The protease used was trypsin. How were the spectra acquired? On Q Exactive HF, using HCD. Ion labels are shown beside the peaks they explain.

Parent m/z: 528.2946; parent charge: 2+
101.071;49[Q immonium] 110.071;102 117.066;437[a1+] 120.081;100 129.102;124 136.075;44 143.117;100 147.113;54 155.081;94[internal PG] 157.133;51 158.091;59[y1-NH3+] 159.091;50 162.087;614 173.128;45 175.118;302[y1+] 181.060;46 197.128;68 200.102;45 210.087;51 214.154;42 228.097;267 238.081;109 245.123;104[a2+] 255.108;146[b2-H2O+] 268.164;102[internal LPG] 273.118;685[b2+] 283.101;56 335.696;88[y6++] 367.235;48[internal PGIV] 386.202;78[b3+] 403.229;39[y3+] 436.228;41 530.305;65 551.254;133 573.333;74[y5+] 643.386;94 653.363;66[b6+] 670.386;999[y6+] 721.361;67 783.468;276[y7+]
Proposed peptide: [+57.0215]-SQLPGIVER
Estimated confidence: 0.70
Other possibilities: something unlisted (0.30)
Measured neutral mass: 1054.575 Da